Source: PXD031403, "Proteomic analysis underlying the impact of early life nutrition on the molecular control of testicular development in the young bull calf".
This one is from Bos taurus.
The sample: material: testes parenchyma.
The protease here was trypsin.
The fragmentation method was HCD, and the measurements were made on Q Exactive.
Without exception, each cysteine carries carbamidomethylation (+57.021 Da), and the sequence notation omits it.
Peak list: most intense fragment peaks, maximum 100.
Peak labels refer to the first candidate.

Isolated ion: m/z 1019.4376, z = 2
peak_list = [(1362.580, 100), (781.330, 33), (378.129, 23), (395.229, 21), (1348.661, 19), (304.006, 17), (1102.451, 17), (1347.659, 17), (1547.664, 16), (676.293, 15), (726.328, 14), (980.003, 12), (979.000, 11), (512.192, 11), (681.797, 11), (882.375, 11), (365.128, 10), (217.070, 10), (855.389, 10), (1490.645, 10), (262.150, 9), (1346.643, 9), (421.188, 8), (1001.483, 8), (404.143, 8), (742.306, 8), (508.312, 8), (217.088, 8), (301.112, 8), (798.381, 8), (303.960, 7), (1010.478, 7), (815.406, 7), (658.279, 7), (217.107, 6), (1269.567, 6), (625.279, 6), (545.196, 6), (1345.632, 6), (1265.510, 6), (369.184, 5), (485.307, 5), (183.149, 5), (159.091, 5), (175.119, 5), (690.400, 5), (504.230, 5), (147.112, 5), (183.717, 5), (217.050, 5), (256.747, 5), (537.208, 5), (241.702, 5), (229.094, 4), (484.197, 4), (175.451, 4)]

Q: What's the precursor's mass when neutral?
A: A neutral mass of 2036.861 Da follows from (m/z − 1.00728) × 2.

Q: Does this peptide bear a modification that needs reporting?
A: No, none to report.

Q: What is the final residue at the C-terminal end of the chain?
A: Arginine, written R.

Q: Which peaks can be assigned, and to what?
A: y_1 = 175.119 | y_2 = 262.150 | b_3 = 378.129 | y_4 = 537.208 | b_7-H2O = 658.279 | b_7 = 676.293 | y_11²⁺ = 681.797 | y_6 = 781.330 | y_7 = 882.375 | y_9 = 1102.451 | y_10 = 1265.510 | y_11 = 1362.580 | y_13 = 1490.645 | y_14 = 1547.664

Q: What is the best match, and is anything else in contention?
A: DFDLGGAPYGYTPFCDSR
ID confidence: 0.99

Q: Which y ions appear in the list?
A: y1, y2, y4, y6, y7, y9, y10, y11, y13 and y14.

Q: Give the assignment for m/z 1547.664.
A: The annotation at m/z 1547.664 is y_14, which stands for the last 14 residues (GGAPYGYTPFCDSR), charge 1+.

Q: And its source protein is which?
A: UDP-glucose ceramide glucosyltransferase-like 1 (UGGT2, A0AAA9RVW3), residues 1348 to 1365.